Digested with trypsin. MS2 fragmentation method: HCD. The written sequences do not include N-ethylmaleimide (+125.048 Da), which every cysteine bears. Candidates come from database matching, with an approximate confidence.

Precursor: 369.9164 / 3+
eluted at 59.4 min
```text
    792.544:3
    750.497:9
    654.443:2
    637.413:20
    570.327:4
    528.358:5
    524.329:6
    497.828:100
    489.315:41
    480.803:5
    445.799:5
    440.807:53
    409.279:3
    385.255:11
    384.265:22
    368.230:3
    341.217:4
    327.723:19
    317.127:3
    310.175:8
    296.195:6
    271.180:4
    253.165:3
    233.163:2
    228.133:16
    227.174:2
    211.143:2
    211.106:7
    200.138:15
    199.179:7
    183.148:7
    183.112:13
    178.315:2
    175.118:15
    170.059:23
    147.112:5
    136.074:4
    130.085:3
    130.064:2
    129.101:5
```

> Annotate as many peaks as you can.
{"175.118": "y1 +R", "385.255": "y3 +PI", "271.180": "y4++ +R", "654.443": "y5 +L", "327.723": "y5++", "384.265": "y6++ +I", "440.807": "y7++ +L", "497.828": "y8++ +N", "228.133": "b2 +LN", "341.217": "b3 +L", "368.230": "y3-NH3", "524.329": "y4-NH3", "637.413": "y5-NH3", "750.497": "y6-NH3", "489.315": "y8-NH3++", "211.106": "b2-NH3", "200.138": "a2", "183.148": "int PI-CO", "199.179": "int LI-CO", "211.143": "int PI", "227.174": "int LI"}

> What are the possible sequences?
* LNLILRPIR 99%